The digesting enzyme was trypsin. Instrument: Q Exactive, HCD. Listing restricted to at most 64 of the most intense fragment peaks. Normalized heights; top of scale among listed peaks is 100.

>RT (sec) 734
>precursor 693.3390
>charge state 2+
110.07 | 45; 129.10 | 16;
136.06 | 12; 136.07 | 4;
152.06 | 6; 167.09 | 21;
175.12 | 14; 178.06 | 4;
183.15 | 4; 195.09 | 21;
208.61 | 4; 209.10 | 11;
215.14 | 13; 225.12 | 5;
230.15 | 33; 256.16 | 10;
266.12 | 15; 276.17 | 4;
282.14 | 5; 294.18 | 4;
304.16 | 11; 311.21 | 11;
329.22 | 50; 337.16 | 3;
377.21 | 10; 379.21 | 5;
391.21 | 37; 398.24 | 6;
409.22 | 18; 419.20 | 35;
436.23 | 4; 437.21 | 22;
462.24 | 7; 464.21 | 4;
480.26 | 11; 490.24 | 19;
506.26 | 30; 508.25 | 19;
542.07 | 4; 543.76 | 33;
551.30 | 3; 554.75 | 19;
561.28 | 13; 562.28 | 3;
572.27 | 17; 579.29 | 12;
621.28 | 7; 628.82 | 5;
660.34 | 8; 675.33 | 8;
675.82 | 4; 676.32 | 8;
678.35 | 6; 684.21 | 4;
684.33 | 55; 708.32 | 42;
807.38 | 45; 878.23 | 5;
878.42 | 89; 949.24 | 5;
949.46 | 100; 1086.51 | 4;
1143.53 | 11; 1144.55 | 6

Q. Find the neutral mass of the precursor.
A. It comes to 1384.663 Da, via (m/z − 1.00728) × 2.

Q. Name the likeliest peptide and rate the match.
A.
1) ELGHAAVSDETTR (prob. 0.99)

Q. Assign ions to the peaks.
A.
110.07,immonium H
167.09,int. GH-CO
175.12,y1
195.09,int. GH
209.10,int. HA
215.14,a2
225.12,b2-H2O
266.12,int. GHA
276.17,y2
282.14,b3-H2O
337.16,int. GHAA
377.21,y3
379.21,int. LGHA
409.22,a4
419.20,b4-H2O
437.21,b4
480.26,a5
490.24,b5-H2O
506.26,y4
508.25,b5
543.76,y10²⁺
551.30,a6
561.28,b6-H2O
572.27,y11²⁺
579.29,b6
621.28,y5
628.82,y12²⁺
660.34,b7-H2O
678.35,b7
684.33,p-H2O²⁺
708.32,y6
807.38,y7
878.42,y8
949.46,y9
1143.53,y11